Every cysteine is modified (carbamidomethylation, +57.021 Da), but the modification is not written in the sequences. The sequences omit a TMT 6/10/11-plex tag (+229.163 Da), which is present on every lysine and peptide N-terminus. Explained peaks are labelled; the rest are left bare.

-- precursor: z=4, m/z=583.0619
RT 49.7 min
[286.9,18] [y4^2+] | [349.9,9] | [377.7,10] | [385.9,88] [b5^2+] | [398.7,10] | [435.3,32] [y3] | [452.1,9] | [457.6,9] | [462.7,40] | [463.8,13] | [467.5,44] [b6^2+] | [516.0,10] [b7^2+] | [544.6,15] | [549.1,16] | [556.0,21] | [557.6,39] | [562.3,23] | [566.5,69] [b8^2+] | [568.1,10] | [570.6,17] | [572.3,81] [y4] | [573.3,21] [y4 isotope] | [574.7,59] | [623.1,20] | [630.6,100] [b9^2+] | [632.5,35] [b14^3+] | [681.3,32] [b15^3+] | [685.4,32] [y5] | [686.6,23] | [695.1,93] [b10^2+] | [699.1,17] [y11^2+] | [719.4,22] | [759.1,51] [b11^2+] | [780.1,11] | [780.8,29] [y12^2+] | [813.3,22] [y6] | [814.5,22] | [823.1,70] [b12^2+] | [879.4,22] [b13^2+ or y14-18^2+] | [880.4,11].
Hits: {"ARPTDYPTQEQQLHFIR": 0.99}
Modifications: only the fixed ones; Molecular formula: C101[13C]4H162N29[15N]O30; Precursor error: +0.3 ppm; Intensity explained: 68%; Backbone bonds with an ion: 11 of 16; Protein: Choline/ethanolamine kinase (CHKB, Q9Y259); Protein's organism: Homo sapiens; Observed mass: 2328.218 Da; Order taken from the database: A1-D5, I16-R17

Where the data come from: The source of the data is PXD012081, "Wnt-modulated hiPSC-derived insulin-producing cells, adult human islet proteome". Biological source: Homo sapiens. Sample conditions: run type: fraction series; material: hiPSC-derived pancreatic endocrine cells and adult pancreatic islets (mixed in TMT pool); extract: basic pH reversed-phase peptide fraction. Peptides were produced with trypsin as the protease. Spectra were recorded on Orbitrap Fusion using CID fragmentation. Fragment masses are of low resolution, good to about 0.5 m/z.